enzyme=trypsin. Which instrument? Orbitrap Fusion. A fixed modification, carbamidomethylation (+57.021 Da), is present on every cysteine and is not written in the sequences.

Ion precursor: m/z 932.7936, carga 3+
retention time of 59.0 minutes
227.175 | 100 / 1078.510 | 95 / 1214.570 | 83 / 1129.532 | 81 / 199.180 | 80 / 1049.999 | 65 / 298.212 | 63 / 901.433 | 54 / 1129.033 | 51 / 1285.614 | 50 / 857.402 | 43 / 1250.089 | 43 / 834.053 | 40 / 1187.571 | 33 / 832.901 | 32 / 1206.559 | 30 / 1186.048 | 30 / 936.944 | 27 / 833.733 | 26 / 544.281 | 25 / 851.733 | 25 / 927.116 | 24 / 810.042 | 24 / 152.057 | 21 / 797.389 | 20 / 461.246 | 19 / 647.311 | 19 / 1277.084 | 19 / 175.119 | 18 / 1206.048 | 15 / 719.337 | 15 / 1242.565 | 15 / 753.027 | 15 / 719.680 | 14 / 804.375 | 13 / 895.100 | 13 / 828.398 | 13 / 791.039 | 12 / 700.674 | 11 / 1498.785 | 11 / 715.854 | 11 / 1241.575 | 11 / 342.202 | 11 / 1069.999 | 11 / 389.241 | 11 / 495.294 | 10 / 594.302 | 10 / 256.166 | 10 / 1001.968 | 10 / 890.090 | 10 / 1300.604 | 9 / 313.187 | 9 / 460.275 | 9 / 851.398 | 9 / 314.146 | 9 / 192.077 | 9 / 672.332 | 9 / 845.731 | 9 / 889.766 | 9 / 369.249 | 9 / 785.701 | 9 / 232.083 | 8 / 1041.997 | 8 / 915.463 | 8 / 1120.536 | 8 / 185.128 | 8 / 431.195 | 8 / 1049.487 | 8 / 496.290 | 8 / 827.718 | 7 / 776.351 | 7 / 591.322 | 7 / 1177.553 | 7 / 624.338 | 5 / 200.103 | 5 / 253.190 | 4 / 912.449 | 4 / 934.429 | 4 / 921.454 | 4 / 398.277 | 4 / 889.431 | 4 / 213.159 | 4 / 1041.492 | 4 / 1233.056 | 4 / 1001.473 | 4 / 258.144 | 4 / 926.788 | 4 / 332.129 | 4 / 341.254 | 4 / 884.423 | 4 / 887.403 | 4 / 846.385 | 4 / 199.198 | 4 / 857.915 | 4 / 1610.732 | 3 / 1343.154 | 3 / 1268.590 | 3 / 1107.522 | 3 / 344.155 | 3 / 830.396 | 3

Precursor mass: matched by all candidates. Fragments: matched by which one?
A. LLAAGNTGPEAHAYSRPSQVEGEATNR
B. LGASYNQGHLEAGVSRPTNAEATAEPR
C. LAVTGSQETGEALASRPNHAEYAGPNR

Chosen: A (LLAAGNTGPEAHAYSRPSQVEGEATNR).

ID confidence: 99%
Annotated peaks: 227.175 is b2, 1078.510 is y20²⁺, 1214.570 is y23²⁺, 1129.532 is y21²⁺ M+1, 199.180 is a2, 1049.999 is y19²⁺, 298.212 is b3, 901.433 is y16²⁺, 1129.033 is y21²⁺, 1285.614 is y25²⁺, 857.402 is y8-H2O, 1250.089 is y24²⁺, 1187.571 is y11, 832.901 is y15²⁺, 1206.559 is y23-NH3²⁺ M+1, 1186.048 is y22²⁺, 936.944 is y17²⁺, 927.116 is p-NH3³⁺, 797.389 is y14²⁺, 461.246 is y4, 647.311 is y6, 1277.084 is y25-NH3²⁺, 175.119 is y1, 1206.048 is y23-NH3²⁺, 895.100 is y26³⁺, 715.854 is y13²⁺, 1241.575 is y24-NH3²⁺, 1069.999 is y20-NH3²⁺, 256.166 is int LAA, 313.187 is int LAAG, 314.146 is int AAGN, 672.332 is y12²⁺, 369.249 is b4, 1041.997 is y19-NH3²⁺ M+1, 185.128 is int LA, 776.351 is y7, 1177.553 is y22-NH3²⁺, 624.338 is b7-NH3, 200.103 is int AAG, 1041.492 is y19-NH3²⁺, 1001.473 is y18²⁺, 926.788 is p-H2O³⁺, 341.254 is a4, 344.155 is int AGNT